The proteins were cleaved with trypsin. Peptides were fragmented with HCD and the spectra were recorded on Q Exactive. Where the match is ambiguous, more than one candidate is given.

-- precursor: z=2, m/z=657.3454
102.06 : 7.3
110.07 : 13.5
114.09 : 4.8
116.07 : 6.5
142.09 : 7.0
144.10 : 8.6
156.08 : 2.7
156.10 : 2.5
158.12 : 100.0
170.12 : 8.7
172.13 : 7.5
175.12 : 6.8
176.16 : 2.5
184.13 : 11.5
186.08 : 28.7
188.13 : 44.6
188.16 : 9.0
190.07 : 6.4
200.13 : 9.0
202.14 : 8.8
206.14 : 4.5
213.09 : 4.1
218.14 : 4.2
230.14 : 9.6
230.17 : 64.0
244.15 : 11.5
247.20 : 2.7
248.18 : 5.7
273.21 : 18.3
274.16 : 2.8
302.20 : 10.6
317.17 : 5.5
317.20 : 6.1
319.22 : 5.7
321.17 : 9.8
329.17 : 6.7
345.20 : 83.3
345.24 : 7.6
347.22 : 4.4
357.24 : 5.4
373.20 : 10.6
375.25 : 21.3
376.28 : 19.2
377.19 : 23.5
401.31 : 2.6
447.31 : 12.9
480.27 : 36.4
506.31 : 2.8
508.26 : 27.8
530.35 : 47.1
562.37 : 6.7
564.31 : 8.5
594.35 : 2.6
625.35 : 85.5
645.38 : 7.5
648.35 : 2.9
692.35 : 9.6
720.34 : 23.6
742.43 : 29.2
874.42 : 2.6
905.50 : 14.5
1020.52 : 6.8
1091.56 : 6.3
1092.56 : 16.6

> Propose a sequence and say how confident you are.
[+229.1629]-DYPDM[+15.9949]AK[+229.1629] (95%)

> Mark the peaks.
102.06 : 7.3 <none>
110.07 : 13.5 <none>
114.09 : 4.8 <none>
116.07 : 6.5 <none>
142.09 : 7.0 <none>
144.10 : 8.6 <none>
156.08 : 2.7 <none>
156.10 : 2.5 <none>
158.12 : 100.0 <none>
170.12 : 8.7 <none>
172.13 : 7.5 <none>
175.12 : 6.8 <none>
176.16 : 2.5 <none>
184.13 : 11.5 <none>
186.08 : 28.7 <none>
188.13 : 44.6 <none>
188.16 : 9.0 <none>
190.07 : 6.4 <none>
200.13 : 9.0 <none>
202.14 : 8.8 <none>
206.14 : 4.5 <none>
213.09 : 4.1 <none>
218.14 : 4.2 <none>
230.14 : 9.6 <none>
230.17 : 64.0 <tag ion>
244.15 : 11.5 <none>
247.20 : 2.7 <none>
248.18 : 5.7 <none>
273.21 : 18.3 <none>
274.16 : 2.8 <none>
302.20 : 10.6 <none>
317.17 : 5.5 <none>
317.20 : 6.1 <a_1>
319.22 : 5.7 <none>
321.17 : 9.8 <none>
329.17 : 6.7 <none>
345.20 : 83.3 <b_1>
345.24 : 7.6 <none>
347.22 : 4.4 <none>
357.24 : 5.4 <none>
373.20 : 10.6 <none>
375.25 : 21.3 <none>
376.28 : 19.2 <y_1>
377.19 : 23.5 <none>
401.31 : 2.6 <none>
447.31 : 12.9 <y_2>
480.27 : 36.4 <a_2>
506.31 : 2.8 <none>
508.26 : 27.8 <b_2>
530.35 : 47.1 <y_3-CH4SO>
562.37 : 6.7 <none>
564.31 : 8.5 <none>
594.35 : 2.6 <y_3>
625.35 : 85.5 <precursor-CH4SO 2+>
645.38 : 7.5 <y_4-CH4SO>
648.35 : 2.9 <none>
692.35 : 9.6 <y_4-NH3>
720.34 : 23.6 <b_4>
742.43 : 29.2 <y_5-CH4SO>
874.42 : 2.6 <b_6-CH4SO>
905.50 : 14.5 <y_6-CH4SO>
1020.52 : 6.8 <none>
1091.56 : 6.3 <none>
1092.56 : 16.6 <none>

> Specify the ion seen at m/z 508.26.
The signal at m/z 508.26 is annotated b_2: the first 2 residues (DY), charge 1+.

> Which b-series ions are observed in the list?
b1, b2 and b4.